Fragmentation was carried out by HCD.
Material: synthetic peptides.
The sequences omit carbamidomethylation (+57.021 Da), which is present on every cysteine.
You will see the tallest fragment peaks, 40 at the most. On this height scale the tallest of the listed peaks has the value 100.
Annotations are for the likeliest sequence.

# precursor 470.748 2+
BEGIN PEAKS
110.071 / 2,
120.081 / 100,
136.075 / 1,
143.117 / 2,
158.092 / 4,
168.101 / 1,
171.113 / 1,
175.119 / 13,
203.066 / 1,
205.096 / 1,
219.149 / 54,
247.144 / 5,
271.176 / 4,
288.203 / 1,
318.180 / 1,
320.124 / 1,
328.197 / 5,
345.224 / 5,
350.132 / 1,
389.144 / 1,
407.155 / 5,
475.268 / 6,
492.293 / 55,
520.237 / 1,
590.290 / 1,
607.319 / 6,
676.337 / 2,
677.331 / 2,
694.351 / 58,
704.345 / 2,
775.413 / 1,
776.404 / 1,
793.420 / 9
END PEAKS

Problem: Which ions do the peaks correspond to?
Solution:
imm(F) 120.081
internal-GL-CO 143.117
y1-NH3 158.092
internal-GL 171.113
y1 175.119
internal-SD 203.066
internal-FG 205.096
a2 219.149
b2 247.144
y2-NH3 271.176
y2 288.203
internal-FGL 318.180
internal-DFG 320.124
y3-NH3 328.197
y3 345.224
internal-SDF 350.132
internal-SDFG 407.155
y4-NH3 475.268
y4 492.293
y5-NH3 590.290
y5 607.319
y6-H2O 676.337
y6-NH3 677.331
y6 694.351
y7-H2O 775.413
y7 793.420

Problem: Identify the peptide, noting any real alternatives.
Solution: FVSDFGLR (secure, 99%)